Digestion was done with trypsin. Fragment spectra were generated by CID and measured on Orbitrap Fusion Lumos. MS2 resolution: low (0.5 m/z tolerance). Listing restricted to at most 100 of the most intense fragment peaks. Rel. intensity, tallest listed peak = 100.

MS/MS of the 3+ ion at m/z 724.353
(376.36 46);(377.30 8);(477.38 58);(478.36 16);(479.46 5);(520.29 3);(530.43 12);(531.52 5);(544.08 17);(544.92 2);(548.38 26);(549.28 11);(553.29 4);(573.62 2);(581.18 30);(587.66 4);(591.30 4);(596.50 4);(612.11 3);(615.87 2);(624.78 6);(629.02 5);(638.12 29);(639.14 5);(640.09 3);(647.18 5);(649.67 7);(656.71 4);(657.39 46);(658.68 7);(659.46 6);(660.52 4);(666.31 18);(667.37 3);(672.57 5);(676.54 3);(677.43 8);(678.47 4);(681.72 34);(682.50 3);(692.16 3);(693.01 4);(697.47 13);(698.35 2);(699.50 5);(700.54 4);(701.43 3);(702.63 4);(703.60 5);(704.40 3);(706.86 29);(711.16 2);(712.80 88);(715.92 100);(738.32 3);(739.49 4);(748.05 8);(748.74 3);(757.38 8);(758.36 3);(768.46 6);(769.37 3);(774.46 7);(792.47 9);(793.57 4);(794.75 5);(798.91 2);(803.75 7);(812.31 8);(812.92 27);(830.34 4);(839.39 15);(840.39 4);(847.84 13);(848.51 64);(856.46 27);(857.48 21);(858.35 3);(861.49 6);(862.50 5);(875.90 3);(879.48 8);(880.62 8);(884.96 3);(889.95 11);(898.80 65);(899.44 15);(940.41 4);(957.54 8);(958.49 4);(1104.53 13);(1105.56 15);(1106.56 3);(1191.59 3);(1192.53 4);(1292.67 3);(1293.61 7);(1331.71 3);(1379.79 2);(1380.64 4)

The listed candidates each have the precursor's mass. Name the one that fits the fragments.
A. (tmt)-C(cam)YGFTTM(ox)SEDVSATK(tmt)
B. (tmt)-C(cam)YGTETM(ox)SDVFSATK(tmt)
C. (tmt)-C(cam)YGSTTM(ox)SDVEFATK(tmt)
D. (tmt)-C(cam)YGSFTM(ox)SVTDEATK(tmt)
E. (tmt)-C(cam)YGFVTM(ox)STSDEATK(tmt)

Option E: (tmt)-C(cam)YGFVTM(ox)STSDEATK(tmt). Count the b and y ions that match: 8 for A, 9 for B, 7 for C, 9 for D and 15 for E.

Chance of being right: 99%
Fragment matches:
898.80  b(14)²⁺
477.38  y(2)
376.36  y(1)
638.12  b(9)-H2O²⁺
856.46  b(5)
548.38  y(3)
544.08  b(7)-H2O²⁺
478.36  y(2) 13C
847.84  b(13)²⁺
1104.53  b(7)
530.43  y(3)-H2O
549.28  y(3) 13C
792.47  y(5)
812.31  b(12)²⁺
757.38  b(4)
677.43  y(4)
377.30  y(1) 13C
879.48  y(6)
957.54  b(6)
774.46  y(5)-H2O
861.49  y(6)-H2O
531.52  y(3)-H2O 13C
958.49  b(6) 13C
678.47  y(4) 13C
553.29  b(2)
793.57  y(5) 13C
758.36  b(4) 13C
1191.59  b(8)
1292.67  b(9)
1379.79  b(10)